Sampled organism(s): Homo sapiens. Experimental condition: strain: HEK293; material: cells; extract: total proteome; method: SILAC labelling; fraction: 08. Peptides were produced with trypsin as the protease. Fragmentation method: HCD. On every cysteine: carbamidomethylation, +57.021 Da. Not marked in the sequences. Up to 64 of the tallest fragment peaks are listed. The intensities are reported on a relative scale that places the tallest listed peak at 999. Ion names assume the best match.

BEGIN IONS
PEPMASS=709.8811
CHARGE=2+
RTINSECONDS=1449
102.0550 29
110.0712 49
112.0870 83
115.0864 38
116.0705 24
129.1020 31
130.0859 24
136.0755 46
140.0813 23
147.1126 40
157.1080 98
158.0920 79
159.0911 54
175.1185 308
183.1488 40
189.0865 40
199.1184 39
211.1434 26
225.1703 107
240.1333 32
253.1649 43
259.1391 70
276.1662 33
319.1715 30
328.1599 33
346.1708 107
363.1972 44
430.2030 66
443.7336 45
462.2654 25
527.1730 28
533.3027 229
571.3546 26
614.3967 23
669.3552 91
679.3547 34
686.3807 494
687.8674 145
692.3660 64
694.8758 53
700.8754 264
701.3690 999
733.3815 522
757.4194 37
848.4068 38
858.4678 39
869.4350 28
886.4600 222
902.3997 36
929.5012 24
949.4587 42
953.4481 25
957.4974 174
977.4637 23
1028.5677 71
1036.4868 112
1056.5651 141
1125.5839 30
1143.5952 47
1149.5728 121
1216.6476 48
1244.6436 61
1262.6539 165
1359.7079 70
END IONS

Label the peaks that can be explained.
175.1185 [y1 +R] | 276.1662 [y2 +T] | 363.1972 [y3 +S] | 462.2654 [y4 +V] | 533.3027 [y5 +A] | 733.3815 [y7 +AE] | 848.4068 [y8 +D] | 949.4587 [y9 +T] | 1036.4868 [y10 +S] | 1149.5728 [y11 +L] | 1262.6539 [y12 +L] | 571.3546 [b5] | 686.3807 [b6 +D] | 757.4194 [b7 +A] | 886.4600 [b8 +E] | 443.7336 [b8^2] | 957.4974 [b9 +A] | 1056.5651 [b10 +V] | 1143.5952 [b11 +S] | 1244.6436 [b12 +T] | 157.1080 [y1-H2O] | 158.0920 [y1-NH3] | 259.1391 [y2-NH3] | 346.1708 [y3-NH3] | 253.1649 [b2-NH3] | 669.3552 [b6-NH3] | 869.4350 [b8-NH3] | 1125.5839 [b11-H2O] | 858.4678 [a8] | 929.5012 [a9] | 1028.5677 [a10] | 1216.6476 [a12] | 700.8754 [precursor-H2O^2] | 701.3690 [precursor-NH3^2] | 189.0865 [ST internal] | 102.0550 [immonium E] | 112.0870 [immonium R-NH3]

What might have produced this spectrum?
* RLLSTDAEAVSTR - almost certain

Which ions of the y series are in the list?
y1, y2, y3, y4, y5, y7, y8, y9, y10, y11 and y12.

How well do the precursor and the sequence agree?
With a calculated m/z of 709.8835, the error comes to -3.4 ppm.

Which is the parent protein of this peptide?
Transcription initiation factor TFIID subunit 7 (TAF7, Q15545), residues 168 to 180.

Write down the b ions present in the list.
b5, b6, b7, b8, b9, b10, b11 and b12.